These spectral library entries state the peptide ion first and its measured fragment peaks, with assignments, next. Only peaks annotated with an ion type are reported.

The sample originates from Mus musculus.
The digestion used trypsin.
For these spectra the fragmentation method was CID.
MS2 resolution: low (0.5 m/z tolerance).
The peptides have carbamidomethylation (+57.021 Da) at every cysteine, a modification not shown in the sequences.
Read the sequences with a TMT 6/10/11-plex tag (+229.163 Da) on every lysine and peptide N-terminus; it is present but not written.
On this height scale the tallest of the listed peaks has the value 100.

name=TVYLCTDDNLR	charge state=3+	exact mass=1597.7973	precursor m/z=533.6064
mz & Relative intensity & Annotation \\
433.8 & 21 & b5(2+) \\
447.2 & 10 & y7(2+) \\
527.7 & 100 & precursor-H2O(3+) \\
593.2 & 7 & b3 \\
632.1 & 8 & y5 \\
633.2 & 4 & y5 M+1 \\
706.2 & 8 & b4 \\
707.2 & 4 & b4 M+1 \\
733.2 & 14 & y6 \\
$$$$
Confidence: very high

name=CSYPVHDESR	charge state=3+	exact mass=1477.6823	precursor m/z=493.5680
mz & Relative intensity & Annotation \\
262.3 & 42 & y2 \\
322.4 & 100 & y5(2+) \\
369.2 & 22 & b4(2+) \\
391.2 & 18 & y3 \\
392.4 & 3 & y3 M+1 \\
420.3 & 39 & y7(2+) \\
477.2 & 22 & b2 \\
478.2 & 6 & b2 M+1 \\
506.2 & 51 & y4 \\
507.2 & 5 & y4 M+1 \\
544.8 & 25 & b7(2+) \\
609.4 & 75 & b8(2+) \\
640.2 & 93 & b3 \\
641.2 & 14 & b3 M+1 \\
643.2 & 96 & y5 \\
644.3 & 14 & y5 M+1 \\
836.3 & 58 & b5 \\
839.3 & 13 & y7 \\
840.3 & 5 & y7 M+1 \\
$$$$
Confidence: very high

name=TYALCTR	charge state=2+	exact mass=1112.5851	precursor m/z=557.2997
mz & Relative intensity & Annotation \\
175.2 & 13 & y1 \\
259.1 & 16 & y2-NH3 \\
331.2 & 24 & b1 \\
419.2 & 19 & y3-NH3 \\
436.2 & 13 & y3 \\
494.2 & 25 & b2 \\
548.3 & 100 & precursor-H2O(2+) \\
565.2 & 41 & b3 \\
566.1 & 5 & b3 M+1 \\
620.2 & 17 & y5 \\
621.1 & 4 & y5 M+1 \\
678.3 & 72 & b4 \\
679.1 & 9 & b4 M+1 \\
783.3 & 55 & y6 \\
784.3 & 6 & y6 M+1 \\
838.4 & 45 & b5 \\
921.4 & 7 & b6-H2O \\
$$$$
Confidence: very high

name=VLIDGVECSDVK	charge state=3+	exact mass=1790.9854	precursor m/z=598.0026
mz & Relative intensity & Annotation \\
376.1 & 62 & y1 \\
377.1 & 7 & y1 M+1 \\
413.7 & 4 & b6(2+) \\
475.2 & 15 & y2 \\
476.2 & 2 & y2 M+1 \\
478.2 & 8 & b7(2+) \\
555.2 & 6 & b3 \\
558.2 & 8 & b8(2+) \\
561.7 & 25 & y8(2+) \\
573.2 & 4 & y3-NH3 \\
590.2 & 7 & y3 \\
591.8 & 17 & precursor-H2O(3+) \\
650.2 & 3 & b10-H2O(2+) \\
659.2 & 24 & b10(2+) or y4-H2O \\
677.2 & 4 & y4 \\
708.8 & 100 & b11(2+) \\
826.3 & 10 & b6 \\
827.3 & 2 & b6 M+1 \\
837.2 & 2 & y5 \\
1317.4 & 2 & b10 \\
$$$$
Confidence: very high